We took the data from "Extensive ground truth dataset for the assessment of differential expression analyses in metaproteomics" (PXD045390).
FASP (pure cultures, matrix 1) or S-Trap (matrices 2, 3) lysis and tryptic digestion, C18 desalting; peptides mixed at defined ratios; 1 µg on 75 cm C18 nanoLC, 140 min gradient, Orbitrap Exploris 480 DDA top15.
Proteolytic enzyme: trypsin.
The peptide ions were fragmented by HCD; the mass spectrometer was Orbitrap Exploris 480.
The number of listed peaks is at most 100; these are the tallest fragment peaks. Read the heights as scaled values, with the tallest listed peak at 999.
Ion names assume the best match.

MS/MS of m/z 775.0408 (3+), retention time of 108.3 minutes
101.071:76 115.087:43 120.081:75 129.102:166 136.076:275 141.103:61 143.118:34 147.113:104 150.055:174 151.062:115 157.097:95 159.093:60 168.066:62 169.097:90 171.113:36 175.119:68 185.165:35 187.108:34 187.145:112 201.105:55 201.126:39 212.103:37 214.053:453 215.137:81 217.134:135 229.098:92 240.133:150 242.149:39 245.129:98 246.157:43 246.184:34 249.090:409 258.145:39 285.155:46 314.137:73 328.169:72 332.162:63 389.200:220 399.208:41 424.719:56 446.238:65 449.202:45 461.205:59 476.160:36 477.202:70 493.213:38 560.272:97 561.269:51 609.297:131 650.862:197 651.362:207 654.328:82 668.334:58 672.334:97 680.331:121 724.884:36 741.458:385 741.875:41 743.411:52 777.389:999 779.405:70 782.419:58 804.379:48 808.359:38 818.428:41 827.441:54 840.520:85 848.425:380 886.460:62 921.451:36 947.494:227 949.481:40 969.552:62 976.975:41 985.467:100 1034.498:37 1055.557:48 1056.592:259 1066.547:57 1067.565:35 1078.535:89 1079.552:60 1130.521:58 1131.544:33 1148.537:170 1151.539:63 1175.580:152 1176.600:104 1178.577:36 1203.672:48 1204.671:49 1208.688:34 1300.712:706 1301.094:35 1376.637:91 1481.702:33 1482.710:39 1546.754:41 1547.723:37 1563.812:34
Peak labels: 175.119 -> y1, 246.157 -> y2, 446.238 -> y4, 609.297 -> y5, 680.331 -> y6, 777.389 -> y7, 389.200 -> y7^2, 848.425 -> y8, 424.719 -> y8^2, 947.494 -> y9, 1078.535 -> y10, 1175.580 -> y11, 258.145 -> b2, 672.334 -> b5, 985.467 -> b8, 1148.537 -> b9, 1376.637 -> b11, 1546.754 -> b13, 332.162 -> y6-NH3^2, 240.133 -> b2-H2O, 654.328 -> b5-H2O, 1130.521 -> b9-H2O, 314.137 -> internal-PTD, 328.169 -> internal-PMV, 399.208 -> internal-PMVA, 477.202 -> internal-PTDY, 136.076 -> imm(Y), 159.093 -> imm(W)
Ranked matches: {"EKWDLPTDYPMVAPAYAEAR": "99%"}
Modified residues: none; Molecular formula: C106H155N25O32S; Share of listed intensity explained: 38%; Backbone bonds with an ion: 13 of 19; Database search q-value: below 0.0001; Residues whose order the peaks leave open: E1-K2, W3-L5, P6-D8, A17-E18
Probably mixed in: TM(ox)PFSEVPLGDIVK/2 at m/z 774.90, with 147.113 -> y1, 246.184 -> y2, 249.090 -> b2, 493.213 -> b4, 808.359 -> b7, 840.520 -> y8, 1056.592 -> y10, 1203.672 -> y11, 1300.712 -> y12